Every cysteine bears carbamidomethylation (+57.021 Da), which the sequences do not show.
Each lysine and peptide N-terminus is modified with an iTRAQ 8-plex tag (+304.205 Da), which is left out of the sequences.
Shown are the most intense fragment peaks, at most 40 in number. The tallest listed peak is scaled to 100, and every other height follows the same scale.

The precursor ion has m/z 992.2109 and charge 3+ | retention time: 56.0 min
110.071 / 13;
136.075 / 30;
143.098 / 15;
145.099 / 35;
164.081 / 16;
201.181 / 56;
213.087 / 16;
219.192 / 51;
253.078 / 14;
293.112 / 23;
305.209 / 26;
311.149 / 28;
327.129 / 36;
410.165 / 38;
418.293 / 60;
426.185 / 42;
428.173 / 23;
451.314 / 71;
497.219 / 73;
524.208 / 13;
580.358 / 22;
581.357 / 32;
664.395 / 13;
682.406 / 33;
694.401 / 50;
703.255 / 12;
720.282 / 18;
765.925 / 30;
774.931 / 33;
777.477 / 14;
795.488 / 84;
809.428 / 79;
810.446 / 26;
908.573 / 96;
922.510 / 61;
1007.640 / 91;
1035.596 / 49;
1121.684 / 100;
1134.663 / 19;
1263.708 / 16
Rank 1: LYTLIVNPDNTYEVLIDNEK - firm
Molecular formula: C121[13C]14H216N30[15N]2O42 | Calculated mass: 2973.6160 Da | Bonds covered: 15 of 19 | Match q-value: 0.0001 | Precursor neutral mass: 2973.611 Da | Specificity: one end was not made by the enzyme | Stretches of unproven order: P8-Y12
Peak identities:
110.071 / 13 n/a;
136.075 / 30 immonium Y;
143.098 / 15 n/a;
145.099 / 35 n/a;
164.081 / 16 n/a;
201.181 / 56 n/a;
213.087 / 16 internal-PD;
219.192 / 51 n/a;
253.078 / 14 n/a;
293.112 / 23 internal-YE;
305.209 / 26 tag ion;
311.149 / 28 n/a;
327.129 / 36 internal-NPD;
410.165 / 38 n/a;
418.293 / 60 b1;
426.185 / 42 n/a;
428.173 / 23 internal-PDNT;
451.314 / 71 y1;
497.219 / 73 n/a;
524.208 / 13 n/a;
580.358 / 22 y2;
581.357 / 32 b2;
664.395 / 13 b3-18;
682.406 / 33 b3;
694.401 / 50 y3;
703.255 / 12 n/a;
720.282 / 18 internal-PDNTYE;
765.925 / 30 n/a;
774.931 / 33 n/a;
777.477 / 14 b4-18;
795.488 / 84 b4;
809.428 / 79 y4;
810.446 / 26 n/a;
908.573 / 96 b5;
922.510 / 61 y5;
1007.640 / 91 b6;
1035.596 / 49 y6;
1121.684 / 100 b7;
1134.663 / 19 y7;
1263.708 / 16 y8

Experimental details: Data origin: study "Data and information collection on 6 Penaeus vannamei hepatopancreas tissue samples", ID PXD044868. Organism: Penaeus vannamei. Recorded for this sample: material: hepatopancreas; treatment: white spot syndrome virus infection; time: 12 h post infection. The digestion used trypsin. Measured on Q Exactive HF.